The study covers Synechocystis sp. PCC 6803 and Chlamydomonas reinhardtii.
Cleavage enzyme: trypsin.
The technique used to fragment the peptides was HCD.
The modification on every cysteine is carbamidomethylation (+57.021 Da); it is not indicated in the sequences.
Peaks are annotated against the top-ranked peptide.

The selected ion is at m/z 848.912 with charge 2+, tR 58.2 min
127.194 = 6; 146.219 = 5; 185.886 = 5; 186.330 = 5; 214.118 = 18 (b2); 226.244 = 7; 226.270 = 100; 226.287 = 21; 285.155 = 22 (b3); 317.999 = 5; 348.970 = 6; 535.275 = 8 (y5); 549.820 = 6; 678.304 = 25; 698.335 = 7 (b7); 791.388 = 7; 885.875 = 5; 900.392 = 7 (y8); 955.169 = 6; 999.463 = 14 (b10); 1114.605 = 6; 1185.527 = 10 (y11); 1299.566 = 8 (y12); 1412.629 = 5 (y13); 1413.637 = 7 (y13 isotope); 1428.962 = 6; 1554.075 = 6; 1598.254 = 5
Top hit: VNALNGEVDSYSETAK
Estimated probability: 0.90
Chemical formula: C71H113N19O29; Calculated monoisotopic mass: 1695.7952 Da; Intensity explained: 32%; Bonds covered: 8 of 15; Protein: DNA-directed RNA polymerase subunit beta'' (rpoC2, Q7PCJ6); Location: 735-750; Observed mass: 1695.809 Da; Stretches of unproven order: V1-N2, G6-E7, D9-S10, S12-K16